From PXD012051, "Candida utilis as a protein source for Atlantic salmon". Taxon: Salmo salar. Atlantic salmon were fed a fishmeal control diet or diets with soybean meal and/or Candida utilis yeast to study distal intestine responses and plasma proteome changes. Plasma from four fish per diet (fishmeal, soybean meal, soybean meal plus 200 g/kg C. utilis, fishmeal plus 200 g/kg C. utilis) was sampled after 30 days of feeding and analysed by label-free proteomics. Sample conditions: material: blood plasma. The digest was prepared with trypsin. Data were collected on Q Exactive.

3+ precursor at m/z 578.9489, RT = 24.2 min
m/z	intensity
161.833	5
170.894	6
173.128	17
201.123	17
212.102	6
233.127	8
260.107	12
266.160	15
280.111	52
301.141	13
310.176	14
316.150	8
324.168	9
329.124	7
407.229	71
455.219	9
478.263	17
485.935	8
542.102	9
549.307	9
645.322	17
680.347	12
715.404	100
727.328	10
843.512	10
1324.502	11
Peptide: VC[Carbamidomethyl]SVHKDTQMAAPYK
Assignment confidence: 99%
Close rivals: none
Mods: carbamidomethylation on C2
Elemental formula: C74H119N21O23S2
Error: +1.1 ppm
Intensity explained: 38%
Cleavages seen: 7 of 14
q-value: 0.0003
Protein match: Cystatin (CYT, B5X5W9)
Organism: Salmo salar
Observed mass: 1733.825 Da
Stretches of unproven order: V1-C2, S3-V4, H5-Q9, Y14-K15
Explained peaks: b2 (260.107); y2 (310.176); internal SVH (324.168); b3-H2O (329.124); y3 (407.229); b8-H2O++ (455.219); y4 (478.263); y5 (549.307); y11++ (645.322); y6 (680.347)